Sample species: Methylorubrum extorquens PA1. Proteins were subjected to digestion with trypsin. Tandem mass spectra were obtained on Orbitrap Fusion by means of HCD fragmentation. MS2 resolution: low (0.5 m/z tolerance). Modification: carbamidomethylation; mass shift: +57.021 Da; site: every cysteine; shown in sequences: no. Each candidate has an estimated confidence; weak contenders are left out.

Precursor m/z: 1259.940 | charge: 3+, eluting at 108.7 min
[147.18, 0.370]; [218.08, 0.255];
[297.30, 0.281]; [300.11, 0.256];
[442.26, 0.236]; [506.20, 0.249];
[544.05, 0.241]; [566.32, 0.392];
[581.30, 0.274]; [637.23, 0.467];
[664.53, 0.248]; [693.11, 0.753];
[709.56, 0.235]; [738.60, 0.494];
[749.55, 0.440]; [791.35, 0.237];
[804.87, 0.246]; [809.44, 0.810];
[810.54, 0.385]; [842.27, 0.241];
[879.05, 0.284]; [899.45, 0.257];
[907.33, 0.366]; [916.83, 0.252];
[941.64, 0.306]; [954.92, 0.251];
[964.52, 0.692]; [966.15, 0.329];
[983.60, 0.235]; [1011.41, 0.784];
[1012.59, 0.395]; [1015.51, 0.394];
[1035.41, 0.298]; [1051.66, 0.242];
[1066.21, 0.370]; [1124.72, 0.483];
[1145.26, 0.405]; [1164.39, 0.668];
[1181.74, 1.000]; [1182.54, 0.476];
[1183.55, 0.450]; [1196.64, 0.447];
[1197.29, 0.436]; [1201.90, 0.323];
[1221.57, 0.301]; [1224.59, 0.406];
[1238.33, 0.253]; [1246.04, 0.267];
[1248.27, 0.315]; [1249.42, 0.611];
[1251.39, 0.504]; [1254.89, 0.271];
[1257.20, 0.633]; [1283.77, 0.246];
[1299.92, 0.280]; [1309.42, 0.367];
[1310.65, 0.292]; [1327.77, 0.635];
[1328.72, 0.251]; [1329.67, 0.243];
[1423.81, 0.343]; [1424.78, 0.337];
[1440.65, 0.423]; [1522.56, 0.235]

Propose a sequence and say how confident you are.
EAQAAEHNLSYIGLEGEIGCIVNGAGLAMATMDMIK (firm, 99%)

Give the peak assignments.
147.18	y1
637.23	y5
738.60	y6
809.44	y7
1011.41	y9
1124.72	y10
1181.74	y11
1423.81	y14
1522.56	y15
964.52	b9
1051.66	b10
664.53	b12++
693.11	b13++
749.55	b14++
907.33	b17++
791.35	y7-H2O
1196.64	b11-H2O
1254.89	b24-H2O++
506.20	y4 or y9++
954.92	b18-H2O++ or b18-NH3++
1327.77	b12 or b26++
810.54	y7 isotope
1012.59	y9 isotope
1182.54	y11 isotope
1424.78	y14 isotope

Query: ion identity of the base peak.
You are looking at y11 at m/z 1181.74, which corresponds to the last 11 residues (GLAMATMDMIK), charge 1+.